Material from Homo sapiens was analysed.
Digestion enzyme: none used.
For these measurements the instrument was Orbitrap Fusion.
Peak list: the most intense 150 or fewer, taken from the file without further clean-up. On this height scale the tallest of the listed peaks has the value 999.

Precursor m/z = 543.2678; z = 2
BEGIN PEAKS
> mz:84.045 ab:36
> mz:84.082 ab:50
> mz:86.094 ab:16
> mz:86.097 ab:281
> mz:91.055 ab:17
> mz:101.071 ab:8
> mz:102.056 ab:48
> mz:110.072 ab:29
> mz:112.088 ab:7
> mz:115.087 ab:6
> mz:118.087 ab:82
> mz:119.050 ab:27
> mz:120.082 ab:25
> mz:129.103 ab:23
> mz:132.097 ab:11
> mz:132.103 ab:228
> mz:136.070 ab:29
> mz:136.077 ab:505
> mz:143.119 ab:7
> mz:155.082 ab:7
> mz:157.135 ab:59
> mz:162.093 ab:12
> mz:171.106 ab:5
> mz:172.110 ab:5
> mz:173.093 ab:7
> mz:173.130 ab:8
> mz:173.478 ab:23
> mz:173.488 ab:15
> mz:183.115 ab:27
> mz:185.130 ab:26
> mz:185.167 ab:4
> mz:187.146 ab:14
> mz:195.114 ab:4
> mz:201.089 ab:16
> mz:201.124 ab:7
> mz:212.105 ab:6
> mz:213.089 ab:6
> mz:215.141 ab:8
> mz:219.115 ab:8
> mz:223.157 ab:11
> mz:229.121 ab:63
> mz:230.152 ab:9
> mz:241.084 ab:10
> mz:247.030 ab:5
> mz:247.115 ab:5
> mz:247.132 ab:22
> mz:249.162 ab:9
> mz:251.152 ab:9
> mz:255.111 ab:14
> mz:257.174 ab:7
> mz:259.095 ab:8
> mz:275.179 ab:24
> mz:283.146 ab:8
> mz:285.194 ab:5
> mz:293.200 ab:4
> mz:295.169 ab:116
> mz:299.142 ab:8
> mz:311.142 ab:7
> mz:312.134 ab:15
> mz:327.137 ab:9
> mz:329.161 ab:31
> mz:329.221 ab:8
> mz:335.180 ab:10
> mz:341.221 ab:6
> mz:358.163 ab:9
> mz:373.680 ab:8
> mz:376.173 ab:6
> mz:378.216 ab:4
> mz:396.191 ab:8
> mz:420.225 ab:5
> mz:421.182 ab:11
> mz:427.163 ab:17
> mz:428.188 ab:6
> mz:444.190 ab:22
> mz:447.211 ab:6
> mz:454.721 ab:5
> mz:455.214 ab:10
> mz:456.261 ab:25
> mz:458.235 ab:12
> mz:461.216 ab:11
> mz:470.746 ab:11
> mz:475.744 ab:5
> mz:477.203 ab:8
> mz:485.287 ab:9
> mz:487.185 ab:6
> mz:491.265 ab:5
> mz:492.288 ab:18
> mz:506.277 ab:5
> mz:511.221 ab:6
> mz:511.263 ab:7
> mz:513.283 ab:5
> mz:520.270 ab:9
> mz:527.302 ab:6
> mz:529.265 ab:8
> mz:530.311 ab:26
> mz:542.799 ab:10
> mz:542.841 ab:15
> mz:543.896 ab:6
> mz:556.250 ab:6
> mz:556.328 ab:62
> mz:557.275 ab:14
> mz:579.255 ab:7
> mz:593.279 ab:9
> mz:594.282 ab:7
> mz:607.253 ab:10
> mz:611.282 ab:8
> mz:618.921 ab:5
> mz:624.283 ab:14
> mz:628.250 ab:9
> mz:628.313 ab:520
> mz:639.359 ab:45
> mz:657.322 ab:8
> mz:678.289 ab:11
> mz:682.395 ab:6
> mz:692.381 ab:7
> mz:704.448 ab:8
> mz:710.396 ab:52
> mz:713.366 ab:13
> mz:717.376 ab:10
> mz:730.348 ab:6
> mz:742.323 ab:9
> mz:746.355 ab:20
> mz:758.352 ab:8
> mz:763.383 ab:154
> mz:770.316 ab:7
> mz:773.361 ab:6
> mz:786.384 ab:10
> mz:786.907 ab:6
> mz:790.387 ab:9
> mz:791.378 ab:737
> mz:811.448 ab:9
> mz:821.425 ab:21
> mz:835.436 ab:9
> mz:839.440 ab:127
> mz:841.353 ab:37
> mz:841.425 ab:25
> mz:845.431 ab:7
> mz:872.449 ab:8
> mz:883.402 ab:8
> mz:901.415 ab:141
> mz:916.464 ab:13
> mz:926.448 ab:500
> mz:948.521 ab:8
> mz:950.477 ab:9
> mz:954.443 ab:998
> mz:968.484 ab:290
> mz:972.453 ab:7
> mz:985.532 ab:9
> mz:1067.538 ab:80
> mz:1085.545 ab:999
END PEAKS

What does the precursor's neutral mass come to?
(m/z − 1.00728) × 2 = 1084.521 Da.

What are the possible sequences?
AIDRGDYYL (99%)

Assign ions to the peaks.
86.097 Imm-L/I; 112.088 Imm-R-NH3; 132.103 y1; 136.077 Imm-Y; 157.135 a2; 185.130 b2; 201.124 int ID-CO; 229.121 int ID; 295.169 y2; 299.142 int YY-CO; 327.137 int YY; 329.161 int DRG; 396.191 b7^2; 444.190 int DRGD; 456.261 b4; 458.235 y3; 485.287 a5; 513.283 b5; 611.282 b6-NH3; 628.313 b6; 763.383 a7; 773.361 b7-H2O; 786.384 y6; 791.378 b7; 883.402 y7-H2O; 901.415 y7; 926.448 a8; 954.443 b8; 1085.545 p
Likely also present: KTVYFAEEV/2 at m/z 543.28, with 118.087 y1; 230.152 b2; 247.132 y2; 329.221 b3; 376.173 y3; 447.211 y4; 492.288 b4; 594.282 y5; 639.359 b5; 710.396 b6; 839.440 b7; 968.484 b8